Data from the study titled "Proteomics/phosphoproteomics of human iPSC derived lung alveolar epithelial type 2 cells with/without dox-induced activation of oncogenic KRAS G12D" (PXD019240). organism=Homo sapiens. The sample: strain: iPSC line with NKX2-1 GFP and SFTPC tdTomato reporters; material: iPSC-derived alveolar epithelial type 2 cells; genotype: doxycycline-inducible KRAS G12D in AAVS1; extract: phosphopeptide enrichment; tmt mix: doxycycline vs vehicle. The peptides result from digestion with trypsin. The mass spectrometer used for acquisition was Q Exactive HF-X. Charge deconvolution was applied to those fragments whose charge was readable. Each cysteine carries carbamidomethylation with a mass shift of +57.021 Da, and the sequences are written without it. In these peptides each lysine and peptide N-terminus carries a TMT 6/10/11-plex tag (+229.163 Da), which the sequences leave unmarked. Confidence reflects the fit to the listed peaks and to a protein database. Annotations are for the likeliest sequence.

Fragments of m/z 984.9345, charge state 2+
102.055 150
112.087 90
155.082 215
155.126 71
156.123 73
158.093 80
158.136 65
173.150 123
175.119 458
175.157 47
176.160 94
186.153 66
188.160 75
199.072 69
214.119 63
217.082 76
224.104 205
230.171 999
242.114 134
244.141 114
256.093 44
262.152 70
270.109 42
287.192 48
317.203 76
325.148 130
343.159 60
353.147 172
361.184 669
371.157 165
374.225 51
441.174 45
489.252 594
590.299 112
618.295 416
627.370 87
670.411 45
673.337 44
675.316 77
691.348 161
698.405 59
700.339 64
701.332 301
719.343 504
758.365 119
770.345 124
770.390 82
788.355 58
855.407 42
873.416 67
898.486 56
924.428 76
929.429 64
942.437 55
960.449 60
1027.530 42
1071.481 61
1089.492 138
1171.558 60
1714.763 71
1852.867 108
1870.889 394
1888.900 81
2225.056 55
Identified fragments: 102.055 -> imm. E | 112.087 -> imm. R-NH3 | 158.093 -> y1-NH3+ | 175.119 -> y1+ | 230.171 -> intact tag | 244.141 -> y2-H3PO4+ | 287.192 -> b1+ | 700.339 -> y7-H3PO4+ | 758.365 -> b7+ | 929.429 -> b9+ | 1171.558 -> b11+
ID: GGGGGQDNGLEGLGNDS[Phospho]R
Confidence: 90%
PTMs: phosphorylation on S17; Monoisotopic mass: 1967.8537 Da; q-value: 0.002; Source protein: U1 small nuclear ribonucleoprotein 70 kDa (SNRNP70, P08621); Protein positions: 394-411; Organism: Homo sapiens; Observed mass: 1967.854 Da; Stretches of unproven order: G2-D7, N8-G9, L10-E11, G12-S17